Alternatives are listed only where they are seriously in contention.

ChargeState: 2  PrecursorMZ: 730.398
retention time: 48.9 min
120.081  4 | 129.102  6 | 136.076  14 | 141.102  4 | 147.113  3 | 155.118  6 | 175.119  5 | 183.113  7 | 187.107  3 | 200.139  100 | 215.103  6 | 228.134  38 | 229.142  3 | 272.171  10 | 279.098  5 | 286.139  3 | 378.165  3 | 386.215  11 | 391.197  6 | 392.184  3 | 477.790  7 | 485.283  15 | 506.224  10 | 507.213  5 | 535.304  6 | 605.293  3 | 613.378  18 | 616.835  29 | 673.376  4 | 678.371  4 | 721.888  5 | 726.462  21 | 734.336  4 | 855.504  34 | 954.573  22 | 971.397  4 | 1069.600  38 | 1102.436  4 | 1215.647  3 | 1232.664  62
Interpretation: NIYDVELKVNPR (99%)
PTMs: none
Molecular formula: C65H106N18O20
Share of listed intensity explained: 90%
Bonds covered: 11 of 11
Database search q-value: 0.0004
Neutral mass: 1458.781 Da
Specificity: one end was not made by the enzyme
Residues the ladder does not order: none
Interpreted peaks:
136.08  immonium Y
175.12  y(1)
187.11  internal DV-CO
200.14  a(2)
215.10  internal DV
228.13  b(2)
272.17  y(2)
279.10  internal YD
378.17  internal YDV
386.22  y(3)
391.20  b(3)
392.18  internal IYD
477.79  y(8)^2+
485.28  y(4)
506.22  b(4)
535.30  y(9)^2+
605.29  b(5)
613.38  y(5)
616.84  y(10)^2+
673.38  y(11)^2+
721.89  prec-NH3^2+
726.46  y(6)
734.34  b(6)
855.50  y(7)
954.57  y(8)
1069.60  y(9)
1215.65  y(10)-NH3
1232.66  y(10)

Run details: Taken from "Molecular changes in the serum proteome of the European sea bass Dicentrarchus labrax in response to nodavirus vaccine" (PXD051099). Material from Dicentrarchus labrax was analysed. The sample: material: blood serum. Proteins were digested with trypsin. The experiment used Orbitrap Exploris 480 as its mass spectrometer.